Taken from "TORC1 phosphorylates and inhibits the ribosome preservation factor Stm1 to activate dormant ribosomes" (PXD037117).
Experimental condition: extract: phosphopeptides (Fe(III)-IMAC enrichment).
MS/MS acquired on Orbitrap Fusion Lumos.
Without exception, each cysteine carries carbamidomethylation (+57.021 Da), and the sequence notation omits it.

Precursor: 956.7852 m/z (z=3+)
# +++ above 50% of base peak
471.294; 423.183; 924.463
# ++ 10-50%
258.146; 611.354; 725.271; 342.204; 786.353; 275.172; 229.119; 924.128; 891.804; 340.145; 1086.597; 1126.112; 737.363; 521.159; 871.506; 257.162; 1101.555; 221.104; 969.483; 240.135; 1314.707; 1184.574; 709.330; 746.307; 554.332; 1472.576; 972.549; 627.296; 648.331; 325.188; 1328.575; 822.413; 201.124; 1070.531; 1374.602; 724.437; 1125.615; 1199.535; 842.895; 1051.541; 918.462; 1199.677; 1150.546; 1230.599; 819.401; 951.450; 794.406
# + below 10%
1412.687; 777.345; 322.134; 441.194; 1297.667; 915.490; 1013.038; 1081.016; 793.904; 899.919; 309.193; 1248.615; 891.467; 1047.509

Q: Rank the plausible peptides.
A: AMHT[Phospho]PKPAVGEEKDINTFLGT[Phospho]PVQK - almost certain

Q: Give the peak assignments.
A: {"201.124": "internal-DI-CO", "229.119": "internal-DI", "257.162": "y2-H2O", "258.146": "y2-NH3", "275.172": "y2", "322.134": "b3-H2O", "325.188": "internal-PVQ", "340.145": "b3", "423.183": "b4-H3PO4", "471.294": "y4", "521.159": "b4", "554.332": "y5-H3PO4", "611.354": "y6-H3PO4", "648.331": "b6-H3PO4", "709.330": "y6", "724.437": "y7-H3PO4", "737.363": "b14-H3PO4^2", "746.307": "b6", "777.345": "b14-H2O^2", "786.353": "b14^2", "793.904": "b15-H3PO4^2", "794.406": "b15-H3PO4^2 iso1", "822.413": "y7", "842.895": "b15^2", "871.506": "y8-H3PO4", "899.919": "b16^2", "915.490": "b9-H3PO4", "924.128": "parent-H3PO4^3", "924.463": "parent-H3PO4^3 iso1", "969.483": "y8", "972.549": "y9-H3PO4", "1013.038": "y19-H3PO4^2", "1070.531": "y9", "1086.597": "y10-H3PO4", "1101.555": "b11-H3PO4", "1125.615": "y21-H3PO4^2", "1126.112": "y21-H3PO4^2 iso1", "1150.546": "b21-H3PO4^2", "1184.574": "y10", "1199.535": "b11", "1199.677": "y11-H3PO4", "1230.599": "b12-H3PO4", "1248.615": "b23-H3PO4^2", "1297.667": "y11", "1314.707": "y12-H3PO4", "1328.575": "b12", "1412.687": "y12"}

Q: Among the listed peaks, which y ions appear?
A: y2, y4, y6, y7, y8, y9, y10, y11 and y12.

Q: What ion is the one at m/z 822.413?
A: m/z 822.413 represents y7, namely the last 7 residues (LGTPVQK), charge 1+.